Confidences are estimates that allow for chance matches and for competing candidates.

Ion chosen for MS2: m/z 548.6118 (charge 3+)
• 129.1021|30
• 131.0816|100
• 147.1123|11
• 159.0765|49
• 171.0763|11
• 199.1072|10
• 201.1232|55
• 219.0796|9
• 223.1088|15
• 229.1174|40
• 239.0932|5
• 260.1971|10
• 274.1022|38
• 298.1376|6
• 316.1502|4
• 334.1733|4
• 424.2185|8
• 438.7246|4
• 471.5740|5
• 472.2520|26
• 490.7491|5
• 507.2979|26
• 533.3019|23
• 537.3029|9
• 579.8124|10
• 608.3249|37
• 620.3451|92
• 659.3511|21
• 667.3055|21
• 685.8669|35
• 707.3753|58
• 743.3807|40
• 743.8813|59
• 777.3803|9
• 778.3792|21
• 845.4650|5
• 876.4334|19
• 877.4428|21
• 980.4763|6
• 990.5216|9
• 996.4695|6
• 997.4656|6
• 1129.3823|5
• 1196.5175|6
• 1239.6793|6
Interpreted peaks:
y1 +K: 147.1123
y2 +L: 260.1971
y8 2+: 507.2979
y10 +PE: 1239.6793
y10 2+: 620.3451
y11 2+ +M: 685.8669
y12 2+ +D: 743.3807
b2 +SA: 159.0765
b3 +D: 274.1022
y1-H2O: 129.1021
a2: 131.0816
y12 2+ isotope: 743.8813
Best match: SADMPEHFKQNVLK (confidence 90%)
Mods: none
Calculated mass: 1642.8137 Da
Matched intensity: 50%
Stretches of unproven order: S1-A2, P5-E6, H7-V12

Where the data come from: The material is from Caenorhabditis elegans. Recorded for this sample: material: whole worms; extract: tryptic digest of worm lysate. Proteins were cut into peptides with trypsin. Source instrument: Q Exactive.